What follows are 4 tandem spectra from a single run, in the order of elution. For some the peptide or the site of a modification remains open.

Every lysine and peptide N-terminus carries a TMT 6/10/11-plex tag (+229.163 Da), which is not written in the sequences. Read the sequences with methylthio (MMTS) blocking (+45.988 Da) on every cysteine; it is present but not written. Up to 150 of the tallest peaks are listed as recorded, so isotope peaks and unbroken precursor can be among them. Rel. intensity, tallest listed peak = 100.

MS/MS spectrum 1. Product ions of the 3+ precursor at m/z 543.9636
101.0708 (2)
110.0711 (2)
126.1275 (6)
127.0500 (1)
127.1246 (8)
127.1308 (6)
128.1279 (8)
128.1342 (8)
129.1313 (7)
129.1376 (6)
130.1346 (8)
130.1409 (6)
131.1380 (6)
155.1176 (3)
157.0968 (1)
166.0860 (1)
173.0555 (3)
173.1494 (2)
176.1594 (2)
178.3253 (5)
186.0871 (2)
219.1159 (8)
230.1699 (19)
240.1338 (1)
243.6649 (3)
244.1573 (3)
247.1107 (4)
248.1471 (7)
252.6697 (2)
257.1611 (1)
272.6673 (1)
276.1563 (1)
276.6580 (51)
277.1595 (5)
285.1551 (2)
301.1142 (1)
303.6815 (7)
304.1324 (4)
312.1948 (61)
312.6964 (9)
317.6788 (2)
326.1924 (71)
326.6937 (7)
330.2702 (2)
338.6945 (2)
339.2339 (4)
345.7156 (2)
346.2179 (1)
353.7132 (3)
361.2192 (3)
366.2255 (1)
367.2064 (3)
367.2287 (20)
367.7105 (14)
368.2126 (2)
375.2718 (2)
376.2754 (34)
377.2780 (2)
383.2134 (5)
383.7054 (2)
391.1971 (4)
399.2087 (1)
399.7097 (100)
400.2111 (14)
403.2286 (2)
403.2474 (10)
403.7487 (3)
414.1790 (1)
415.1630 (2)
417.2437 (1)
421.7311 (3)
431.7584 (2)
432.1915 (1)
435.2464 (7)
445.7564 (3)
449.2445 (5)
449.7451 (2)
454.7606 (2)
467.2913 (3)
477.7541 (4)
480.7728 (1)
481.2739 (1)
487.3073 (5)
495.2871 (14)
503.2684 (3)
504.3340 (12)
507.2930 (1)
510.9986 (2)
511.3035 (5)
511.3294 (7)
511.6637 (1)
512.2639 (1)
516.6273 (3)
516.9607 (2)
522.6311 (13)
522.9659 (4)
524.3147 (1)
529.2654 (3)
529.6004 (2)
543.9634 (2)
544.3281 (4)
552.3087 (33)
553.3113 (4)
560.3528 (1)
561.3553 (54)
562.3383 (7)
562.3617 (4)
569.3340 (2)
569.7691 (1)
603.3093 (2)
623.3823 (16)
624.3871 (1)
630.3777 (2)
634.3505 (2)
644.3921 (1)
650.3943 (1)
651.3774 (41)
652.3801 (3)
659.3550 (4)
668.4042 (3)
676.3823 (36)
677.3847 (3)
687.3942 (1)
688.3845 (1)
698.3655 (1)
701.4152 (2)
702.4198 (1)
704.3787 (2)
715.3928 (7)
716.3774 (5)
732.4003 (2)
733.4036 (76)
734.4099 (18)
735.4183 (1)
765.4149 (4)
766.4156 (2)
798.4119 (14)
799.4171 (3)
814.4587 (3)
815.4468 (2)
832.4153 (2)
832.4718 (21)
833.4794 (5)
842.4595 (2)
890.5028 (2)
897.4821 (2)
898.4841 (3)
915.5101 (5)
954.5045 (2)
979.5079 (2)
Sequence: unknown

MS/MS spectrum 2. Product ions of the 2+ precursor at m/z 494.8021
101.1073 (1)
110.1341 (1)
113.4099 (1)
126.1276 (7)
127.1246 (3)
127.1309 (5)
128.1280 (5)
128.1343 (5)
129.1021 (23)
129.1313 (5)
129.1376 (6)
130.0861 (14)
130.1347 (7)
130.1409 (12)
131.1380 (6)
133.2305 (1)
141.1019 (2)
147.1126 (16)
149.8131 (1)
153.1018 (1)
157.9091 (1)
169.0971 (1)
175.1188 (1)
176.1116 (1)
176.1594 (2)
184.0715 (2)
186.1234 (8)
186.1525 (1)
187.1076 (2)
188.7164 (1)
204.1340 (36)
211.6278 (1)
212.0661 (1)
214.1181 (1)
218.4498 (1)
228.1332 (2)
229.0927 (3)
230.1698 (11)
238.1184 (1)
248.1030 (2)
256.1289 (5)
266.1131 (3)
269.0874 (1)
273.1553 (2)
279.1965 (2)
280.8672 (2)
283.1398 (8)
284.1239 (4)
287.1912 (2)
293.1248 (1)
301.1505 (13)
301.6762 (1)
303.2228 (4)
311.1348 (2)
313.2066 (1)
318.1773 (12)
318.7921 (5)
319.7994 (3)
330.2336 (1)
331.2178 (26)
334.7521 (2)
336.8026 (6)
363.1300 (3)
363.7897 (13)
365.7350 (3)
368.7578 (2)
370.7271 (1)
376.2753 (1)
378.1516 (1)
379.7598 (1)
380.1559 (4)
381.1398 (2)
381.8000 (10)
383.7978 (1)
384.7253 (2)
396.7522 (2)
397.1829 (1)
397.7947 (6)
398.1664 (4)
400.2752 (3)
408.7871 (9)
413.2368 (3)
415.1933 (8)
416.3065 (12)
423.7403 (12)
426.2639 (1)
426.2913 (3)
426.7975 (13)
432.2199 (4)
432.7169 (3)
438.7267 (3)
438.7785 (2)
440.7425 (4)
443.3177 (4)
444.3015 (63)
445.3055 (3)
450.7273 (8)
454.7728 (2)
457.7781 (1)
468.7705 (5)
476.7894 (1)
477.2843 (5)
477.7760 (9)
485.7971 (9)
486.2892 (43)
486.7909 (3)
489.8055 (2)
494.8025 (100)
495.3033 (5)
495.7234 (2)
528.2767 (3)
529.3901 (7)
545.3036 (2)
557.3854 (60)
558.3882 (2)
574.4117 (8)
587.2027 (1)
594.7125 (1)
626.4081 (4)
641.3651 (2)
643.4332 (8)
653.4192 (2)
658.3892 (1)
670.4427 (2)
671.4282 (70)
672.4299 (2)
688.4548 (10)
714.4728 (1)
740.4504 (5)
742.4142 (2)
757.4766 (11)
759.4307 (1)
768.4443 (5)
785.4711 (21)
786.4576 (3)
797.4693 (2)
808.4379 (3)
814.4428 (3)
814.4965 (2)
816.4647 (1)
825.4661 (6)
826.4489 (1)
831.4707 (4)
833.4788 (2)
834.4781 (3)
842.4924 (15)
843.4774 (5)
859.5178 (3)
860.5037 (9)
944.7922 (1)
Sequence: unidentified

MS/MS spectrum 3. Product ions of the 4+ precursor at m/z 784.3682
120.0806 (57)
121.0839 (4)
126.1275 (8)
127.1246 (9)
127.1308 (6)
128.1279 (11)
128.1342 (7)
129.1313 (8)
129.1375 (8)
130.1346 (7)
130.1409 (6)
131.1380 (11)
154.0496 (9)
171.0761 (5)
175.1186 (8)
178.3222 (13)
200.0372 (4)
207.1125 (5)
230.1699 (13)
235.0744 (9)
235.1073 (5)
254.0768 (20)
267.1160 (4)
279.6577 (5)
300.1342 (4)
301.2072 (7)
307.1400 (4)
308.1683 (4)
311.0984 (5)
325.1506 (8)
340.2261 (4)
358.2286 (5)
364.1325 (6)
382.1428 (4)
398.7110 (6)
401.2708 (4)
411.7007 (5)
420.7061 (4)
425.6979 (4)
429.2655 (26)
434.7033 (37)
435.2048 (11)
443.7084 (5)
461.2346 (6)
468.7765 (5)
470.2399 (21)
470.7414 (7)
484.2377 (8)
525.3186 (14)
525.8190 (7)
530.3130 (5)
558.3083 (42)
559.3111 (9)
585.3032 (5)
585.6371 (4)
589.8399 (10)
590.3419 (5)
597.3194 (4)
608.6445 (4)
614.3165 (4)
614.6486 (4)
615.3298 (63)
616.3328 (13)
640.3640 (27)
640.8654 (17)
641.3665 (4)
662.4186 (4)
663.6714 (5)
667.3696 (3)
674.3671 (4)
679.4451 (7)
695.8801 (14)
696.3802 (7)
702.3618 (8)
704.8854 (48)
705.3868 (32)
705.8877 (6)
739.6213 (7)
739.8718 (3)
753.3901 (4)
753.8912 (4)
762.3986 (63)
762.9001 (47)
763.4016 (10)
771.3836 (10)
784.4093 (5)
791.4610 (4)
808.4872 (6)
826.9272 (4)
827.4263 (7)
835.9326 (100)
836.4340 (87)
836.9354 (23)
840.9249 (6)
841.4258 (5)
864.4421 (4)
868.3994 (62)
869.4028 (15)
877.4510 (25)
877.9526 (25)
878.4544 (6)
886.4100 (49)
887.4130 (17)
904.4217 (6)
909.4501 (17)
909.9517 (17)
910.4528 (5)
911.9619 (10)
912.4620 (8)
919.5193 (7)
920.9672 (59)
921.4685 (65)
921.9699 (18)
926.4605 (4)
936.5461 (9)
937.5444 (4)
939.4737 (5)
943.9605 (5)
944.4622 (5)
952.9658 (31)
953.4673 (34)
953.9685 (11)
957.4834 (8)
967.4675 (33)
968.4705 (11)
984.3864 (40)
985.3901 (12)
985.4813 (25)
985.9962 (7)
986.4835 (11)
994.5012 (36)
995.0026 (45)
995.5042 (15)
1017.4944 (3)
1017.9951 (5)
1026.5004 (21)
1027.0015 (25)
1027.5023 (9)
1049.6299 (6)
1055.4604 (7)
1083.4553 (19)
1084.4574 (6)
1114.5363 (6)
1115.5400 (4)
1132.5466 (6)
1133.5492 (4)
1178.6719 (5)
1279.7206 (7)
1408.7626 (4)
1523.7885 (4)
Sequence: not identified

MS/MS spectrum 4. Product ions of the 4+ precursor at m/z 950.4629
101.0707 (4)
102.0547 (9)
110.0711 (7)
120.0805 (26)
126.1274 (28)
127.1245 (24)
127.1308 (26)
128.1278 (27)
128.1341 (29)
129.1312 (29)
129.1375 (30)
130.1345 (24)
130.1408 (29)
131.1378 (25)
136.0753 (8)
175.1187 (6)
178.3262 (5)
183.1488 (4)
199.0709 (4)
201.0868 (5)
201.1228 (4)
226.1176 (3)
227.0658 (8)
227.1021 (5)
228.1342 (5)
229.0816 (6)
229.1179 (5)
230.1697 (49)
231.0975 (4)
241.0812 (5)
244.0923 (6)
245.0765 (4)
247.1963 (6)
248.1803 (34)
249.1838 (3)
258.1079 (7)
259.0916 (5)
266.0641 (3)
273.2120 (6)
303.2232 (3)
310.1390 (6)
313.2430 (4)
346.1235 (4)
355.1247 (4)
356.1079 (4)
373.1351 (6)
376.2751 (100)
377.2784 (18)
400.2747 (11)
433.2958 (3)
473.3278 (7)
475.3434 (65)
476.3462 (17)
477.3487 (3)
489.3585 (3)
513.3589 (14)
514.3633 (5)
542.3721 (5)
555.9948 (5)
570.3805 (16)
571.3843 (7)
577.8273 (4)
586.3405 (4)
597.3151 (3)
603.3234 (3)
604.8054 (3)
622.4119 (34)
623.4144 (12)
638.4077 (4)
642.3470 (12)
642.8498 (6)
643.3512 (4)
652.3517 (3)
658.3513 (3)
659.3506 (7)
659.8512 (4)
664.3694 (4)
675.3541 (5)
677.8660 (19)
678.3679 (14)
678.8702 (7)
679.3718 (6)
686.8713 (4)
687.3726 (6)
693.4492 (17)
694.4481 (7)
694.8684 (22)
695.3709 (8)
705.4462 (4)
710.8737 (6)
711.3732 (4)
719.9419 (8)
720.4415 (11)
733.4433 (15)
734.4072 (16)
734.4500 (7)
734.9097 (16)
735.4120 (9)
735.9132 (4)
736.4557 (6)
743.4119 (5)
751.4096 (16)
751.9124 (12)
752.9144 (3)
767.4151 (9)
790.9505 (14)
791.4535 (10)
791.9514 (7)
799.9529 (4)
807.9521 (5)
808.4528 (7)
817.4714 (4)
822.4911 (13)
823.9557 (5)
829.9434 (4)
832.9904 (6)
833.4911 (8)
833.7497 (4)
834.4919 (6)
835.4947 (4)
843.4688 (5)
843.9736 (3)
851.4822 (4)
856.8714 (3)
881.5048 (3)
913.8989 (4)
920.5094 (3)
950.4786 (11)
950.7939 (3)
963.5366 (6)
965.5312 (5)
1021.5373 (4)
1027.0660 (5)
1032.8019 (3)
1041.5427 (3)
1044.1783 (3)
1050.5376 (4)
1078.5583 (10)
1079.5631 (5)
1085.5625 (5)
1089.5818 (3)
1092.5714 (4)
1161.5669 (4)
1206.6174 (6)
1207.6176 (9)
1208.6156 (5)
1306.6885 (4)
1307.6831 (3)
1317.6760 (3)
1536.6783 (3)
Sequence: not identified

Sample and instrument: The sample under study is from Mus musculus. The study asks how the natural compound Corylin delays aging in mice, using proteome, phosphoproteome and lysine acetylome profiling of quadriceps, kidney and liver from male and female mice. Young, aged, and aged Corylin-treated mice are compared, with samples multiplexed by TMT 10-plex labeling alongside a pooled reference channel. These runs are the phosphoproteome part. Sample details: strain: C57BL/6J; material: quadriceps muscle; extract: TiO2 phosphopeptide enrichment (acetyl-lysine flow-through); sex: female; mixed groups: young, aged, aged + Corylin, pooled reference. The proteins were cleaved with trypsin. The experiment used Orbitrap Fusion Lumos as its mass spectrometer.